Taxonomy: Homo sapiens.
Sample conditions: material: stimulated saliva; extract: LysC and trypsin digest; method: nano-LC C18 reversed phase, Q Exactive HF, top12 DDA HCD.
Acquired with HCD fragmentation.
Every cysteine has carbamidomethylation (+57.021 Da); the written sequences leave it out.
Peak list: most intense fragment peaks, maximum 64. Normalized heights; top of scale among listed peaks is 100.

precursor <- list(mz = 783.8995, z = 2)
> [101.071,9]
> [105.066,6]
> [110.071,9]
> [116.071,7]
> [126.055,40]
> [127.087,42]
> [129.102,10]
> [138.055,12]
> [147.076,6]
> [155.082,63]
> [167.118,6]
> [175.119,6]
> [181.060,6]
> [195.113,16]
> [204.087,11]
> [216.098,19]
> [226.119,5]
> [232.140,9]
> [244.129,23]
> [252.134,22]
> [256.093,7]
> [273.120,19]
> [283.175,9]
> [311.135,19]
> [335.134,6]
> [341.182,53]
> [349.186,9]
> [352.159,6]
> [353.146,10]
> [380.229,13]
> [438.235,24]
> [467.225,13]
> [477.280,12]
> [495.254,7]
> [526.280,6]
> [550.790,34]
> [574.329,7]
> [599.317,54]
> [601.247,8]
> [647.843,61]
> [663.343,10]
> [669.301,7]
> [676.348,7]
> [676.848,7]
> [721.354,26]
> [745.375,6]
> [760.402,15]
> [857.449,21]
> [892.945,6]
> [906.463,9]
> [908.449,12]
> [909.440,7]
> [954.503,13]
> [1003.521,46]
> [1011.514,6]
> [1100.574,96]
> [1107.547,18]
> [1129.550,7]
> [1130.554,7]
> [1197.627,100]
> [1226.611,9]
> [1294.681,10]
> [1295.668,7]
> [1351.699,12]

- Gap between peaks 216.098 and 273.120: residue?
  The gap comes to 57.022. The residue that fits is glycine (G), residue mass 57.021.

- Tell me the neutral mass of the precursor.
  Taking the proton mass 1.00728 off the m/z and then multiplying by 2 gives 1565.784 Da.

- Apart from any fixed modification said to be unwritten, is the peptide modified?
  Yes. The peptide carries the following: deamidation on Q11.

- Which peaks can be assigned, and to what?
  y1 at 147.076 | y2 at 244.129 | y3 at 341.182 | y4 at 438.235 | y5 at 495.254 | y7 at 721.354 | y9 at 906.463 | y10 at 1003.521 | y11 at 1100.574 | y11++ at 550.790 | y12 at 1197.627 | y12++ at 599.317 | y13 at 1294.681 | y13++ at 647.843 | y14 at 1351.699 | y14++ at 676.348 | b2 at 216.098 | b3 at 273.120 | b5 at 467.225 | b13 at 1226.611 | y2-H2O at 226.119 | b3-NH3 at 256.093 | b4-H2O at 352.159 | b4-NH3 at 353.146 | int GP-CO at 127.087 | int GP at 155.082 | int PP-CO at 167.118 | int PP at 195.113 | int GPP at 252.134 | int PGK at 283.175 | int GPPP at 349.186 | int PPGK at 380.229 | int PPPGK at 477.280 | Q immonium at 101.071 | y14++ 13C at 676.848

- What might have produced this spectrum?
  SQGPPPPGKPQ(deam)GPPPQ - confident, 99%